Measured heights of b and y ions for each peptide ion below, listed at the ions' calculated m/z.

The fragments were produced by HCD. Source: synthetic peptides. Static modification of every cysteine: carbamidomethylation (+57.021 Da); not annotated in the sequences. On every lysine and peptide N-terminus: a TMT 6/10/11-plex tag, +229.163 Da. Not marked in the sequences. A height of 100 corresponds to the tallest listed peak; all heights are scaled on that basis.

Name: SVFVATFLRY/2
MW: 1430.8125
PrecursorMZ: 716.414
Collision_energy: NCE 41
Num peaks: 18
182.081 2 y1
317.202 70 b1
338.182 12 y2
416.271 52 b2
451.266 6 y3
563.339 100 b3
598.335 6 y4
625.877 15 b9(2+)
662.407 92 b4
699.382 9 y5
733.445 87 b5
770.420 20 y6
834.492 65 b6
869.488 19 y7
981.561 16 b7
1016.556 33 y8
1094.645 14 b8
1115.625 27 y9

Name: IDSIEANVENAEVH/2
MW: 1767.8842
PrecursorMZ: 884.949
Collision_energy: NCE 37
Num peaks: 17
156.077 100 y1
255.145 17 y2
343.254 5 b1
384.188 3 y3
455.225 3 y4
458.281 16 b2
545.313 11 b3
569.268 2 y5
658.397 15 b4
787.440 26 b5
858.477 17 b6
972.520 32 b7
1071.588 9 b8
1200.631 7 b9
1314.674 3 b10
1385.711 3 b11
1514.754 4 b12

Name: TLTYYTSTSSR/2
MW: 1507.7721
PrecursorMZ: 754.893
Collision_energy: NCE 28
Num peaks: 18
175.119 59 y1
262.151 12 y2
331.218 100 b1
444.302 67 b2
450.231 13 y4
537.263 20 y5
545.350 68 b3
638.310 23 y6
708.413 54 b4
801.374 49 y7
871.476 40 b5
964.437 30 y8
972.524 32 b6
1059.556 11 b7
1065.485 51 y9
1160.604 14 b8
1178.569 54 y10
1334.668 11 b10

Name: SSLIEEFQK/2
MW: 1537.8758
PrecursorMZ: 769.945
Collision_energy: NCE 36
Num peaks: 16
317.202 40 b1
376.276 60 y1
404.234 64 b2
504.334 41 y2
517.318 100 b3
630.402 61 b4
651.403 54 y3
759.445 69 b5
780.445 40 y4
888.488 78 b6
909.488 57 y5
1022.572 33 y6
1035.556 30 b7
1135.656 20 y7
1163.615 24 b8
1222.688 18 y8

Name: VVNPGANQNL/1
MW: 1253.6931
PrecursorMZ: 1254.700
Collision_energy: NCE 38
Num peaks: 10
132.102 1 y1
329.239 100 b1
428.307 72 b2
542.350 84 b3
639.403 6 b4
696.424 17 b5
713.358 15 y7
767.461 12 b6
881.504 10 b7
1009.563 2 b8

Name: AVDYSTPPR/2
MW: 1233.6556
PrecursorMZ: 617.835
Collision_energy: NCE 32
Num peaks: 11
175.119 18 y1
301.207 18 b1
369.224 27 y3
400.276 9 b2
515.303 100 b3
678.366 9 b4
720.367 100 y6
765.398 18 b5
835.394 18 y7
866.446 45 b6
934.463 18 y8

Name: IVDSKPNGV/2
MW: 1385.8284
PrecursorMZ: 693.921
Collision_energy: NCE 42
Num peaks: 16
175.108 1 y2
289.151 4 y3
343.254 97 b1
386.203 27 y4
442.323 35 b2
501.323 32 b5(2+)
549.850 2 b6(2+)
557.350 100 b3
606.871 13 b7(2+)
635.382 5 b8(2+)
644.382 51 b4
743.461 10 y5
830.493 30 y6
945.520 13 y7
1001.640 2 b5
1044.589 15 y8

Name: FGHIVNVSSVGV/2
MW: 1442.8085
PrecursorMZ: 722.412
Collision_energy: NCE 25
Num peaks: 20
175.108 6 y2
274.176 11 y3
361.208 6 y4
448.240 13 y5
449.261 51 b6(2+)
498.795 100 b7(2+)
542.311 70 b8(2+)
547.309 4 y6
571.319 11 b3
585.827 62 b9(2+)
635.361 28 b10(2+)
661.352 4 y7
663.872 85 b11(2+)
684.403 15 b4
760.420 2 y8
783.471 23 b5
897.514 9 b6
996.583 19 b7
1083.615 9 b8
1170.647 4 b9